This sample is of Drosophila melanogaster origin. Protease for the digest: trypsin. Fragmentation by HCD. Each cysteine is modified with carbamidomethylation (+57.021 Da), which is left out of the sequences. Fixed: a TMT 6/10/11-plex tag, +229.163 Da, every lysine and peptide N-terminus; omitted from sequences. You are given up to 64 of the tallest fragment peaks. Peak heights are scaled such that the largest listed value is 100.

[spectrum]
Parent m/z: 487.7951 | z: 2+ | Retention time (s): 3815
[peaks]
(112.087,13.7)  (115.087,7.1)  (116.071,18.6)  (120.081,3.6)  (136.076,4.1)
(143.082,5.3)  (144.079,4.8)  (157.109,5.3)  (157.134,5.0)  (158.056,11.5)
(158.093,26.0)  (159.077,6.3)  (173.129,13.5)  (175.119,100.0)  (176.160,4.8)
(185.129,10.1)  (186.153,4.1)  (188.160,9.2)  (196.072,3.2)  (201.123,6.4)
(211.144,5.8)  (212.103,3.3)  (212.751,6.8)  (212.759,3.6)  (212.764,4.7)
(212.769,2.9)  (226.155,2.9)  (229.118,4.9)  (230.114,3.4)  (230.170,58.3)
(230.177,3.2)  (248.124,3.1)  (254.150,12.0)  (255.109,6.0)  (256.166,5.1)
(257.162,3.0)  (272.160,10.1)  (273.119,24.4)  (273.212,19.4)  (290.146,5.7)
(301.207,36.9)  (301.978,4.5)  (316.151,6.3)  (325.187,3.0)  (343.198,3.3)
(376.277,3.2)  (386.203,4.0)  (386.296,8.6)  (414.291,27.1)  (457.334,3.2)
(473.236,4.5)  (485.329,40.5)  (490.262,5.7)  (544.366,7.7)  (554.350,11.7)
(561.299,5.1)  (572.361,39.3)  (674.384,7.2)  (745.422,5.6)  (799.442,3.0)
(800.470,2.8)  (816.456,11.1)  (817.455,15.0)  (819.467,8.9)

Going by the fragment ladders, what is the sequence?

For precursor m/z 487.7951 and charge 2+: neutral mass 973.576 Da.

y series, C-terminal end first, starting from the mass of water plus a proton (19.018):
y1 175.119: +156.101 = R
y2 290.146: +115.027 = D
y4 490.262: +200.116 = possibly L/I + S, or T + V
y5 561.299: +71.037 = A
y6 674.384: +113.085 = L/I
Interval from the last y ion to the full peptide (MH+): 300.20 = A with the terminal +229.16

b-ion series, N-terminus onward, starting at 1.007 (a proton):
b1 301.207: +300.200 = A with the terminal +229.16
b2 414.291: +113.084 = L/I
b3 485.329: +71.038 = A
b4 572.361: +87.032 = S
b6 800.470: +228.109 = possibly D + L/I, or E + V, or M + P
Gap between the last b ion and the whole peptide (MH+, less water): 156.10 = R

Between the cleavages of b 572.361 and y 290.146, by the precursor mass: 113.08 = L/I

ALASIDR matches; calculated mass 973.576 Da. Telling L from I takes more than these masses.

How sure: 0.99
Fragment ions:
  175.119 y1
  290.146 y2
  490.262 y4
  561.299 y5
  674.384 y6
  301.207 b1
  414.291 b2
  485.329 b3
  572.361 b4
  800.470 b6
  157.109 y1-H2O
  158.093 y1-NH3
  273.119 y2-NH3
  386.203 y3-NH3
  473.236 y4-NH3
  554.350 b4-H2O
  273.212 a1
  386.296 a2
  457.334 a3
  544.366 a4
  157.134 int(LA-CO)
  159.077 int(AS)
  173.129 int(SI-CO)
  185.129 int(LA)
  201.123 int(SI)
  229.118 int(ID)
  254.150 int(LAS-H2O)
  272.160 int(LAS)
  316.151 int(SID)
  112.087 imm(R-NH3)
  230.170 whole tag